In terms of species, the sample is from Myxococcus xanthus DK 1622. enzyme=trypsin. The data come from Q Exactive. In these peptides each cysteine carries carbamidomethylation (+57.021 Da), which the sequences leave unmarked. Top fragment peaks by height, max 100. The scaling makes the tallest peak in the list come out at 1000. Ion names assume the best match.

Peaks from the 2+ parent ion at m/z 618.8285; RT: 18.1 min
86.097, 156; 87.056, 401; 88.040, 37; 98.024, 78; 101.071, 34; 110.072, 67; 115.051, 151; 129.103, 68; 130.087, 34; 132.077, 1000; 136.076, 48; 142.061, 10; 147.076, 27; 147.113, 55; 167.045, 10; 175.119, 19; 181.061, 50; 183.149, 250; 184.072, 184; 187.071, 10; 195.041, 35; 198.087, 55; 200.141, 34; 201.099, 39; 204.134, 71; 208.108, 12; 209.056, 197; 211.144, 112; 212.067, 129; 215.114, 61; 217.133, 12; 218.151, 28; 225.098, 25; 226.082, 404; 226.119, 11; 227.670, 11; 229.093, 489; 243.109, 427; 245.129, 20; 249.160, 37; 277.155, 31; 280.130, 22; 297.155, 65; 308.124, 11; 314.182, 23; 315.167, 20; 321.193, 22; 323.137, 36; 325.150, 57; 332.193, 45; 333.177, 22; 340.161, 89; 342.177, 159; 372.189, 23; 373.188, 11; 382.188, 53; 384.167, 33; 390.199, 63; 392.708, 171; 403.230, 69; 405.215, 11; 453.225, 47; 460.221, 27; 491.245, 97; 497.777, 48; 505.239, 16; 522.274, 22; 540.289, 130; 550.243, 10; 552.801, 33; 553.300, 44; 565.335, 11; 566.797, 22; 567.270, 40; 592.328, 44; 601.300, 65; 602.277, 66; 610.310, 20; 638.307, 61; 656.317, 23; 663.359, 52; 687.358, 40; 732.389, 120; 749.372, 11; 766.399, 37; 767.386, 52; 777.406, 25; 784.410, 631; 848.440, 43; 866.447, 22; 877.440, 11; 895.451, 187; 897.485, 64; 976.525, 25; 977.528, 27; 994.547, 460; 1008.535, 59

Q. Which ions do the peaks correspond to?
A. 86.097 imm(L/I), 87.056 a1, 101.071 imm(Q), 110.072 imm(H), 129.103 y1-H2O, 130.087 y1-NH3, 147.113 y1, 183.149 internal PL-CO, 200.141 y2-H2O, 211.144 internal PL, 215.114 a2, 217.133 internal PF-CO, 218.151 y2, 225.098 b2-H2O, 226.082 b2-NH3, 226.119 internal QP, 243.109 b2, 245.129 internal PF, 314.182 y3-H2O, 315.167 y3-NH3, 323.137 b3-NH3, 332.193 y3, 340.161 b3, 382.188 internal PFH, 392.708 y7++, 403.230 y4, 453.225 internal PFHA, 497.777 y9++, 540.289 y5, 567.270 internal PFHAN, 592.328 internal PLPFH, 610.310 precursor-NH3++, 638.307 internal PFHANA, 663.359 internal PLPFHA, 687.358 y6, 767.386 y7-NH3, 784.410 y7, 977.528 y9-NH3, 994.547 y9

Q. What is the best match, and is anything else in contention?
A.
1. NQPLPFHANAK 99%
Probable second peptide in the scan: NNIYIQTGEGK, charge 2, m/z 618.81; its peaks: 204.134 y2, 229.093 b2, 333.177 y3, 342.177 b3, 390.199 y4, 491.245 y5, 505.239 b4, 732.389 y7, 895.451 y8, 1008.535 y9